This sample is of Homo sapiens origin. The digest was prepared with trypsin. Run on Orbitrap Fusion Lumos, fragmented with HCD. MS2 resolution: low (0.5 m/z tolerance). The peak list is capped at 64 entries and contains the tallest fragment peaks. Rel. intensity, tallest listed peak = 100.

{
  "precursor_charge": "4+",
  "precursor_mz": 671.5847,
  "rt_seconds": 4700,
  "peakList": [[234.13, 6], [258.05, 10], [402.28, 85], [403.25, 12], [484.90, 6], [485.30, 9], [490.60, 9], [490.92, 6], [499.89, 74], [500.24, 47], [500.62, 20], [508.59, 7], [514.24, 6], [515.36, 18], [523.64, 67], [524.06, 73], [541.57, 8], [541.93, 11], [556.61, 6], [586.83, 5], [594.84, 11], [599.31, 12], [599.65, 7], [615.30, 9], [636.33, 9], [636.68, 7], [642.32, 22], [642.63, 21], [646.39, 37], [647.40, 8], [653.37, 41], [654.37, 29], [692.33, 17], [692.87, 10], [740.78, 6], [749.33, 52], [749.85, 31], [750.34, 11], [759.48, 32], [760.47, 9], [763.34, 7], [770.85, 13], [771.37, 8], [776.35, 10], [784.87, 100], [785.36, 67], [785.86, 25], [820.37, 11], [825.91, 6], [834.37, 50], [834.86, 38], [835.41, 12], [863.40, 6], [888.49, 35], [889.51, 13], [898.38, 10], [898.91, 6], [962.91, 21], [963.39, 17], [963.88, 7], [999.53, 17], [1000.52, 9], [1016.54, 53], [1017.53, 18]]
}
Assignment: [Carbamyl]-GRPAPGFHHGDGPGNAVQEIMIPASK
Certainty: low
Ions assigned: 234.13 y2; 402.28 y4; 515.36 y5; 646.39 y6; 759.48 y7; 888.49 y8; 1016.54 y9; 653.37 y19^3; 863.40 b8; 586.83 b11^2; 615.30 b12^2; 692.33 b14^2; 749.33 b15^2; 499.89 b15^3; 784.87 b16^2; 523.64 b16^3; 834.37 b17^2; 898.38 b18^2; 962.91 b19^2; 642.63 b19^3; 999.53 y9-NH3; 776.35 b16-NH3^2 or b16-H2O^2; 403.25 y4 M+1; 647.40 y6 M+1; 760.47 y7 M+1; 889.51 y8 M+1; 1017.53 y9 M+1